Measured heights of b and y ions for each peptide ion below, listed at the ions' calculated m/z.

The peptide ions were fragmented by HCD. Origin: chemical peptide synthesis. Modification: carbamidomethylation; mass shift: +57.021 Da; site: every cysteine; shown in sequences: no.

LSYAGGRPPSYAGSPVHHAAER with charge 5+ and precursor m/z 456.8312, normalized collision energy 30
'175.119','22' [y1]
'201.123','28' [b2]
'292.151','17' [y5++]
'306.163','24' [y8+++]
'335.174','6' [y9+++]
'353.188','2' [b7++]
'360.680','74' [y6++]
'364.187','10' [b3]
'375.199','15' [y3]
'401.714','6' [b8++]
'410.215','14' [y7++]
'435.224','11' [b4]
'446.236','50' [y4]
'450.240','6' [b9++]
'458.741','100' [y8++]
'461.225','3' [y13+++]
'493.756','11' [b10++]
'502.257','20' [y9++]
'530.768','63' [y10++]
'566.286','51' [y11++]
'575.288','3' [b11++]
'583.295','80' [y5]
'615.975','43' [y18+++]
'639.654','48' [y19+++]
'647.818','3' [y12++]
'705.368','3' [b7]
'720.354','43' [y6]
'788.387','11' [y15++]
'819.422','11' [y7]
'916.475','11' [y8]
'986.505','10' [b10]

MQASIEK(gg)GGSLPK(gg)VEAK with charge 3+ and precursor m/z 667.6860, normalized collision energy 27
'147.113','10' [y1]
'218.150','12' [y2]
'260.106','50' [b2]
'331.143','18' [b3]
'347.193','8' [y3]
'393.229','23' [y6++]
'418.175','5' [b4]
'446.261','6' [y4]
'449.771','3' [y7++]
'552.261','3' [b10++]
'671.378','22' [y11++]
'688.399','5' [y5]
'735.899','16' [y12++]
'785.452','100' [y6]
'792.441','11' [y13++]
'835.957','25' [y14++]
'871.476','81' [y15++]
'892.454','4' [b15++]
'898.536','8' [y7]
'935.505','11' [y16++]
'985.568','7' [y8]
'1042.589','10' [y9]
'1099.611','37' [y10]
'1216.599','4' [b11]
'1341.749','5' [y11]

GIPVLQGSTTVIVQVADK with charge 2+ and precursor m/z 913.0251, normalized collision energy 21
'268.166','2' [b3]
'333.177','4' [y3]
'367.234','5' [b4]
'432.245','2' [y4]
'480.318','7' [b5]
'560.304','3' [y5]
'608.377','6' [b6]
'659.372','3' [y6]
'665.398','3' [b7]
'729.912','3' [y14++]
'752.430','1' [b8]
'772.456','4' [y7]
'827.972','100' [y16++]
'871.525','2' [y8]
'972.572','2' [y9]
'1053.594','2' [b11]
'1073.620','3' [y10]
'1160.652','4' [y11]
'1166.678','1' [b12]
'1217.674','16' [y12]
'1265.746','1' [b13]
'1345.732','10' [y13]
'1458.816','4' [y14]

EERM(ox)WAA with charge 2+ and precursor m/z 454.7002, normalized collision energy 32
'161.092','69' [y2]
'415.194','28' [b3]
'562.229','88' [b4]
'650.308','16' [y5]
'748.308','100' [b5]
'819.345','22' [b6]

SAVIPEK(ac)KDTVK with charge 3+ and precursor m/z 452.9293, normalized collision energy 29
'147.113','6' [y1]
'159.076','14' [b2]
'258.145','8' [b3]
'347.229','3' [y3]
'380.732','2' [y6++]
'445.253','1' [y7++]
'462.256','2' [y4]
'493.779','100' [y8++]
'550.322','16' [y9++]
'590.351','2' [y5]
'599.856','3' [y10++]
'760.456','5' [y6]
'889.499','4' [y7]
'986.552','24' [y8]

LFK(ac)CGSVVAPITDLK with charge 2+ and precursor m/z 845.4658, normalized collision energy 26
'147.113','10' [y1]
'260.197','11' [y2]
'261.160','10' [b2]
'375.224','11' [y3]
'431.265','83' [b3]
'476.271','22' [y4]
'591.296','16' [b4]
'648.317','9' [b5]
'686.408','100' [y6]
'715.390','70' [y13++]
'735.349','5' [b6]
'757.445','84' [y7]
'788.924','16' [y14++]
'834.418','14' [b7]
'856.514','69' [y8]
'933.486','14' [b8]
'955.582','24' [y9]
'1004.523','15' [b9]
'1042.614','23' [y10]
'1099.636','77' [y11]
'1259.666','99' [y12]
'1429.772','16' [y13]
'1430.735','3' [b13]

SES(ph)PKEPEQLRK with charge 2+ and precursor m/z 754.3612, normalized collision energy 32
'217.082','4' [b2]
'384.080','6' [b3]
'544.357','9' [y4]
'562.825','100' [y9++]
'646.324','9' [y10++]
'681.308','6' [b11++]
'738.271','10' [b6]
'770.452','73' [y6]
'899.495','43' [y7]
'1027.589','6' [y8]
'1124.642','30' [y9]

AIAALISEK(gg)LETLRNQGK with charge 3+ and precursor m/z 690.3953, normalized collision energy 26
'147.113','4' [y1]
'185.128','26' [b2]
'256.166','24' [b3]
'327.203','23' [b4]
'408.738','1' [y7++]
'440.287','15' [b5]
'446.236','1' [y4]
'473.259','2' [y8++]
'529.801','1' [y9++]
'553.371','5' [b6]
'602.337','2' [y5]
'650.870','4' [y10++]
'715.392','11' [y11++]
'758.908','58' [y12++]
'815.450','64' [y13++]
'869.497','2' [b15++]
'871.992','42' [y14++]
'907.510','39' [y15++]
'943.029','100' [y16++]
'945.511','2' [y8]